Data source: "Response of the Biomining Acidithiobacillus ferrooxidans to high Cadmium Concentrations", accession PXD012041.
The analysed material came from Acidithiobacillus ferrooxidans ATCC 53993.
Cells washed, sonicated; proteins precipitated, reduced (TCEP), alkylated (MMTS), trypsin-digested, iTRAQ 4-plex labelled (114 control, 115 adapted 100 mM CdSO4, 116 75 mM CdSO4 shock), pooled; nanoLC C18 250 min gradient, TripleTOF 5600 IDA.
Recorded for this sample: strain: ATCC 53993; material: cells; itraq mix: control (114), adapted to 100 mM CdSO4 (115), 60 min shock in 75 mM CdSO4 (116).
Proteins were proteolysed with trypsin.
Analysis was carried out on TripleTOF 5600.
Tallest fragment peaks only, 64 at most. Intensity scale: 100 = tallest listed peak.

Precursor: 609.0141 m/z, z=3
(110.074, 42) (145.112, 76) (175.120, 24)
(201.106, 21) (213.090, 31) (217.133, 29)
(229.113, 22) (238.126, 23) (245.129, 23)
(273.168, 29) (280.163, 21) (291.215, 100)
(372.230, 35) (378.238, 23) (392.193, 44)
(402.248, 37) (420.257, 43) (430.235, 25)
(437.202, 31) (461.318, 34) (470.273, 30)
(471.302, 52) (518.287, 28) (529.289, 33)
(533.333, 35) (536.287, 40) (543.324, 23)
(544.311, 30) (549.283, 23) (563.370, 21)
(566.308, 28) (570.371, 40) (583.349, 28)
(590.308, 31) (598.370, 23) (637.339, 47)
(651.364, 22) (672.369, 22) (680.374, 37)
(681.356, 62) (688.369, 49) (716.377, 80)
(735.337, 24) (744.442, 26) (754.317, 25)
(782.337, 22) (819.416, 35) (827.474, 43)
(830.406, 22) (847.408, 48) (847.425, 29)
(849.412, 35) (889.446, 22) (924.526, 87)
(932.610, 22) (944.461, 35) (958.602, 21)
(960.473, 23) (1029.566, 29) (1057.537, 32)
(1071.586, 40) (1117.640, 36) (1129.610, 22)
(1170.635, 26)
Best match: [+144.1021]-LPDLLPYAAEHGLK[+144.1021]
Match confidence: fairly high
Next best: nothing close
Theoretical neutral mass: 1824.0389 Da | Error: -10.1 ppm | Backbone bonds with an ion: 6 of 13 | Source protein: 3,4-dihydroxy-2-butanone 4-phosphate synthase (ribB, A0A2W1KJP2) | Taxon: Acidithiobacillus ferrooxidans | Precursor neutral mass: 1824.020 Da
Fragment annotation: 291.215 [y1], 461.318 [y3], 598.370 [y4], 1129.610 [y9], 470.273 [b3], 583.349 [b4], 110.074 [imm(H)]